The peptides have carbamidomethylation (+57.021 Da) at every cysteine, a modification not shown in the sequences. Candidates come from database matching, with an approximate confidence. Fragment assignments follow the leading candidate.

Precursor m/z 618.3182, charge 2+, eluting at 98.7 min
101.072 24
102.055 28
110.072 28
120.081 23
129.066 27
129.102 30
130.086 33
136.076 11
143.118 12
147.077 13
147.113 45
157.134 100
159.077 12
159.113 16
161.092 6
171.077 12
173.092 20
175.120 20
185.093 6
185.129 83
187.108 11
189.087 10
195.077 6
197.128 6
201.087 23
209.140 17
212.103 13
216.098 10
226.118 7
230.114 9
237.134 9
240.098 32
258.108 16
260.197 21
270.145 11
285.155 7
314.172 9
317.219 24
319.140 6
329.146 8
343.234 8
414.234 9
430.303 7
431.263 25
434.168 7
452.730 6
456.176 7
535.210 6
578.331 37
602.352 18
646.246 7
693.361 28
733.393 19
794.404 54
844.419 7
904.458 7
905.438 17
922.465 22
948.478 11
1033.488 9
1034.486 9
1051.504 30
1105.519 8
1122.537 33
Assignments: y1 +K (147.11) | y2 +I (260.20) | y3 +G (317.22) | y4 +N (431.26) | y5 +F (578.33) | y6 +D (693.36) | y7 +T (794.40) | y8 +Q (922.47) | y9 +E (1051.50) | y10 +A (1122.54) | b2 +IA (185.13) | b3 +E (314.17) | y1-H2O (129.10) | y1-NH3 (130.09) | y4-NH3 (414.23) | y8-H2O (904.46) | y8-NH3 (905.44) | y8-H2O++ (452.73) | y9-H2O (1033.49) | y9-NH3 (1034.49) | y10-NH3 (1105.52) | a2 (157.13) | internal-AE-CO (173.09) | internal-AE (201.09) | internal-QT-H2O (212.10) | internal-QT (230.11) | internal-EQ-H2O (240.10) | internal-EQ (258.11) | internal-NGI (285.16) | internal-FNG (319.14) | internal-AEQ (329.15) | internal-DFNG (434.17) | Q immonium (101.07) | E immonium (102.06) | F immonium (120.08)
Proposed sequence: IAEQTDFNGIK
Probability: 99%
Explained intensity: 71%; Protein match: Flagellin (flaA, Q06064); Position in protein: 126-136; Order taken from the database: none

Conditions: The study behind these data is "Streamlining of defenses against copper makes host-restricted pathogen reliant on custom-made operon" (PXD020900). The analysed material came from Bordetella bronchiseptica. Experimental condition: material: cells; medium: Stainer-Scholte medium. The enzyme used for digestion was trypsin. Mass spectrometer used: Q Exactive.